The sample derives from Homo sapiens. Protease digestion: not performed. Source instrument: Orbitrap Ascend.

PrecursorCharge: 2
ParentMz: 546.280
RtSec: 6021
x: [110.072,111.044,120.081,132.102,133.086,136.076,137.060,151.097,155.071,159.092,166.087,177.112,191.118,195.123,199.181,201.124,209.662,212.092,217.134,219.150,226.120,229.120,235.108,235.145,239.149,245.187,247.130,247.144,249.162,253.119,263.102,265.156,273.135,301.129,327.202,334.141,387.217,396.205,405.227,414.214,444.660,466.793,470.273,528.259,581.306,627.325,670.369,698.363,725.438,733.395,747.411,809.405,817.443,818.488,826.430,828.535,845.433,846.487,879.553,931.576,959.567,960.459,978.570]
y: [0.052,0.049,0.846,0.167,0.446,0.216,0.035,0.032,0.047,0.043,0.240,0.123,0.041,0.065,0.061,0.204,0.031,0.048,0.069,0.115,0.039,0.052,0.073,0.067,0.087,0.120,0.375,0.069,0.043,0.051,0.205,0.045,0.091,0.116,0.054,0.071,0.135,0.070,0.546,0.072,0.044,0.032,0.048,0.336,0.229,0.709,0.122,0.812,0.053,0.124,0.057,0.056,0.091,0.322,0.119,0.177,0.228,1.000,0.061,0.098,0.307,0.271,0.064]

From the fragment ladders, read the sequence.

The 2+ precursor at m/z 546.280 corresponds to a neutral mass of 1090.545 Da.

b ions, from the N-terminus, starting at a proton (1.007):
b2 301.129: +300.122 = a gap that could be H + Y, or N + W
b3 414.214: +113.085 = L/I
b4 528.259: +114.045 = N
b5 627.325: +99.066 = V
b6 698.363: +71.038 = A
b7 845.433: +147.070 = F
b8 960.459: +115.026 = D
From the last b ion to the whole peptide (MH+, less water): 113.08 = L/I

Putting the steps together: {300.122}LNVAFDL. This is not a full sequence. L stands for leucine or isoleucine, which have the same mass.

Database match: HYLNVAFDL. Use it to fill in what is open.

HY accounts for the 300.122 gap (calc. 300.122).
Peptide mass: 1090.545 Da (calculated).

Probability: 0.99
Ion assignments:
* 132.102 = y1+
* 247.130 = y2+
* 301.129 = b2+
* 414.214 = b3+
* 528.259 = b4+
* 627.325 = b5+
* 698.363 = b6+
* 845.433 = b7+
* 960.459 = b8+
* 229.120 = y2-H2O+
* 396.205 = b3-H2O+
* 273.135 = a2+
* 670.369 = a6+
* 235.108 = FD-CO internal
* 263.102 = FD internal
* 327.202 = LNV internal
* 334.141 = AFD internal
* 110.072 = H immonium
* 120.081 = F immonium
* 136.076 = Y immonium